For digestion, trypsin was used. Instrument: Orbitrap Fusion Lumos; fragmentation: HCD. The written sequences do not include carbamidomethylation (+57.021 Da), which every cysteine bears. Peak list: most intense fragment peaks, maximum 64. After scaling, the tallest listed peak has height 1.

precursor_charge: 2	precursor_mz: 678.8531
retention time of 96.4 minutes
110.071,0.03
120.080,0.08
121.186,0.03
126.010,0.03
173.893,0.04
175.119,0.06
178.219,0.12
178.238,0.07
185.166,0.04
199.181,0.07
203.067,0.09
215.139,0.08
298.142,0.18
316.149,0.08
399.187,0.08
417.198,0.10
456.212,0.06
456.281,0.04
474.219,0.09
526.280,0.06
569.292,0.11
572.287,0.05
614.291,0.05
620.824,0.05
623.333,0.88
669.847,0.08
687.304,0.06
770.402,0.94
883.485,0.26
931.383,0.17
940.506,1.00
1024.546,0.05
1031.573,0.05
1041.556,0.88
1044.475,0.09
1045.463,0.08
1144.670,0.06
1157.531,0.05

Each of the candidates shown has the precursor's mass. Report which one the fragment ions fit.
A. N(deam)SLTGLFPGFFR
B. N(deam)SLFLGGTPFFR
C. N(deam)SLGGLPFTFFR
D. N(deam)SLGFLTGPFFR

Result: A, N(deam)SLTGLFPGFFR. Ion matches (b and y): 11 for A, 4 for B, 4 for C and 5 for D.

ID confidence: secure, 99%
Assigned peaks: 120.080 Imm-F, 175.119 y1, 203.067 b2, 215.139 internal LT, 298.142 b3-H2O, 316.149 b3, 399.187 b4-H2O, 417.198 b4, 456.212 b5-H2O, 474.219 b5, 526.280 y4, 569.292 b6-H2O, 623.333 y5, 669.847 prec-H2O²⁺, 770.402 y6, 883.485 y7, 940.506 y8, 1041.556 y9